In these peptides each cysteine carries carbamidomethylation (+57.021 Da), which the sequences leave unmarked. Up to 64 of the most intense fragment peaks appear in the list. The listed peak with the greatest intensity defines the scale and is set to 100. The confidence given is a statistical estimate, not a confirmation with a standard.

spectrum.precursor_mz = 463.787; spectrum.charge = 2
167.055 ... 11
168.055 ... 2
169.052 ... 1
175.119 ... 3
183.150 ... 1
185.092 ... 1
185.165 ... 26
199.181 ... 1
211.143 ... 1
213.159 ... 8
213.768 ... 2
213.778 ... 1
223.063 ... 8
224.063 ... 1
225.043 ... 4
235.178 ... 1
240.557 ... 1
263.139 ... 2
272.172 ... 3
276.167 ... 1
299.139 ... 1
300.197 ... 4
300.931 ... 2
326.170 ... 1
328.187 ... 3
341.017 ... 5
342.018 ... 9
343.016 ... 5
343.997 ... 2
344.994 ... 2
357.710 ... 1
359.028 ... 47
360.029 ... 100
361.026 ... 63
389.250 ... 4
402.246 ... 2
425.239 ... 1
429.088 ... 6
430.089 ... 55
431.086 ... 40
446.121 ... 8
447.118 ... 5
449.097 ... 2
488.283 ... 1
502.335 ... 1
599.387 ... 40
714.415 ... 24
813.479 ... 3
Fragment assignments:
175.12 y1
185.17 a2
213.16 b2
276.17 y2
300.20 y5^2
326.17 internal DPL
328.19 b3
357.71 y6^2
389.25 y3
425.24 b4
502.34 y4
599.39 y5
714.42 y6
813.48 y7
ID: LVDPLITR [99%]
Matched intensity: 23% | Bond coverage: 7 of 7 | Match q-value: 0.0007 | Measured neutral mass: 925.559 Da

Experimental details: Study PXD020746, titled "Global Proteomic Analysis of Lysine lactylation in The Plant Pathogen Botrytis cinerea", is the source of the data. Mycelia grown in YEPD, lysed in urea buffer, TCA/acetone precipitated, trypsin digested, high-pH reverse-phase fractionated, anti-lactyllysine immunoaffinity enriched; nanoLC C18 reversed-phase, Q Exactive Orbitrap data-dependent MS/MS. Conditions of this sample: organism: Botrytis cinerea; strain: B05.10; material: mycelium; genotype: wild type; medium: YEPD; extract: anti-lactyllysine enriched tryptic peptides. Protease: trypsin. The instrument in this experiment was Q Exactive HF; ions were fragmented by HCD.